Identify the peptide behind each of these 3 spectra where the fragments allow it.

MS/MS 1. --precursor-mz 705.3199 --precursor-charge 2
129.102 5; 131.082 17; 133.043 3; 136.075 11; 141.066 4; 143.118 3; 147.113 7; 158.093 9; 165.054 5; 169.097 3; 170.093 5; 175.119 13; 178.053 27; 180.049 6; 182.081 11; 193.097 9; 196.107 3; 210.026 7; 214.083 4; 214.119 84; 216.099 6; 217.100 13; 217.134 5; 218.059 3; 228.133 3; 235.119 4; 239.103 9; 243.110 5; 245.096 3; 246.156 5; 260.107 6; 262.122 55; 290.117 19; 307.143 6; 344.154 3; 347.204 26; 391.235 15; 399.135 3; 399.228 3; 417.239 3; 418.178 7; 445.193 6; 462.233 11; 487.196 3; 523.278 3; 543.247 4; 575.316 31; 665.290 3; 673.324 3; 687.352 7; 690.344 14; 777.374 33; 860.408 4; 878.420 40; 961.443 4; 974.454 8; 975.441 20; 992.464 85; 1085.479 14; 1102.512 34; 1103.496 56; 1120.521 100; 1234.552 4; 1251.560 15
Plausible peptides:
- [Carbamidomethyl]-TMQNTSDLDTAR (confidence 0.70)
- anything else (confidence 0.30)
Ions assigned:
| m/z | ion |
|---|---|
| 175.119 | y(1)+ |
| 246.156 | y(2)+ |
| 347.204 | y(3)+ |
| 462.233 | y(4)+ |
| 575.316 | y(5)+ |
| 690.344 | y(6)+ |
| 777.374 | y(7)+ |
| 878.420 | y(8)+ |
| 992.464 | y(9)+ |
| 1120.521 | y(10)+ |
| 1251.560 | y(11)+ |
| 290.117 | b(2)+ |
| 418.178 | b(3)+ |
| 158.093 | y(1)-NH3+ |
| 673.324 | y(6)-NH3+ |
| 860.408 | y(8)-H2O+ |
| 974.454 | y(9)-H2O+ |
| 975.441 | y(9)-NH3+ |
| 1102.512 | y(10)-H2O+ |
| 1103.496 | y(10)-NH3+ |
| 1234.552 | y(11)-NH3+ |
| 131.082 | a(1)+ |
| 262.122 | a(2)+ |
| 216.099 | internal-NT |
| 243.110 | internal-QN |
| 260.107 | internal-MQ |
| 344.154 | internal-QNT |
| 445.193 | internal-DLDT |

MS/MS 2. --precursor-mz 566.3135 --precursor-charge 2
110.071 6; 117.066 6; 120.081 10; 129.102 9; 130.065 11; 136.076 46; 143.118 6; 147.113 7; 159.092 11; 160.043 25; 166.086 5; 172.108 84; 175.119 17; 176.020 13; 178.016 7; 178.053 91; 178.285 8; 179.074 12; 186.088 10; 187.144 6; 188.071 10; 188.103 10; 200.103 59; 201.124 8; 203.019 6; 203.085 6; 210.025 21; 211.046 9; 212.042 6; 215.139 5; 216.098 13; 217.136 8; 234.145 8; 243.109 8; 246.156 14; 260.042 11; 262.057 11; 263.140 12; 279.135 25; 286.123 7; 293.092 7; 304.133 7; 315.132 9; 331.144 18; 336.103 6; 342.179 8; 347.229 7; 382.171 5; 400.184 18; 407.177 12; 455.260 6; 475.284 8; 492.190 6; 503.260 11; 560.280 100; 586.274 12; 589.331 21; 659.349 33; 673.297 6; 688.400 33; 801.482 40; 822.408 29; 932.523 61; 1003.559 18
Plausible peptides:
- [Carbamidomethyl]-AAMIVNQLSK (confidence 0.80)
- anything else (confidence 0.20)
Ions assigned:
| m/z | ion |
|---|---|
| 147.113 | y(1)+ |
| 234.145 | y(2)+ |
| 347.229 | y(3)+ |
| 475.284 | y(4)+ |
| 589.331 | y(5)+ |
| 688.400 | y(6)+ |
| 801.482 | y(7)+ |
| 932.523 | y(8)+ |
| 1003.559 | y(9)+ |
| 200.103 | b(2)+ |
| 331.144 | b(3)+ |
| 129.102 | y(1)-H2O+ |
| 172.108 | a(2)+ |
| 342.179 | internal-VNQ |
| 455.260 | internal-IVNQ |

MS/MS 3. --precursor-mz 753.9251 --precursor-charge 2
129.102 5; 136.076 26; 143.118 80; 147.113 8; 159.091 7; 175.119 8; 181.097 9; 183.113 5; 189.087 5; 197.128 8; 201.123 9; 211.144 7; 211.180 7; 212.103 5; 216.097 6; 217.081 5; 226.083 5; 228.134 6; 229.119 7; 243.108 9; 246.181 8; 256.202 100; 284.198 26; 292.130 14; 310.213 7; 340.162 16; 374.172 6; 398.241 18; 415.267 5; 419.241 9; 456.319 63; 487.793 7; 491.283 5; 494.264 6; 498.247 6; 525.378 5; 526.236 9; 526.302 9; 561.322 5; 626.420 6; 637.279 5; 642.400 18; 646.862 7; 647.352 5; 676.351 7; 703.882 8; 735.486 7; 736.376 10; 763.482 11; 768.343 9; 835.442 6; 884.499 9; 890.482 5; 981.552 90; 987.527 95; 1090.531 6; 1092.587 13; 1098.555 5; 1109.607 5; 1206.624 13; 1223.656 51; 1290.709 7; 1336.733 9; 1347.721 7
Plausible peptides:
- [Carbamidomethyl]-LLNQPNQWPLVK (confidence 0.80)
- anything else (confidence 0.20)
Ions assigned:
| m/z | ion |
|---|---|
| 147.113 | y(1)+ |
| 246.181 | y(2)+ |
| 456.319 | y(4)+ |
| 642.400 | y(5)+ |
| 884.499 | y(7)+ |
| 981.552 | y(8)+ |
| 491.283 | y(8)++ |
| 1109.607 | y(9)+ |
| 1223.656 | y(10)+ |
| 1336.733 | y(11)+ |
| 284.198 | b(2)+ |
| 398.241 | b(3)+ |
| 526.302 | b(4)+ |
| 129.102 | y(1)-H2O+ |
| 1092.587 | y(9)-NH3+ |
| 1206.624 | y(10)-NH3+ |
| 143.118 | a(1)+ |
| 256.202 | a(2)+ |
| 211.144 | internal-PL |
| 212.103 | internal-PN |
| 228.134 | internal-LN |
| 243.108 | internal-NQ |
| 310.213 | internal-PLV |
| 340.162 | internal-NQP |
| 736.376 | internal-PNQWPL |
| 159.091 | immonium W |

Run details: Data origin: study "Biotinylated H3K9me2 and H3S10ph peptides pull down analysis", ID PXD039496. The sample material stems from Mus musculus. Mouse spermatogonial stem cells were differentiated in vitro for 48 h by co-culture with testicular somatic cells, and lysates were used for pull-down with biotinylated histone H3 peptides. Unmodified H3, H3K9me2 and H3S10ph peptide baits (three replicates each) were compared to identify modification-specific binding proteins. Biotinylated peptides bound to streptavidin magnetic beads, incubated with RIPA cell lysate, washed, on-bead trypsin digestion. The sample: strain: EGFP-SSC cell line; material: spermatogonial stem cell lysate; time: 48 h differentiation co-culture; extract: biotin-streptavidin peptide pull-down, on-bead digest. Cleavage enzyme: trypsin. Spectrometer: Orbitrap Fusion Lumos. Fragment m/z values are singly charged equivalents where a charge could be assigned, and as recorded otherwise.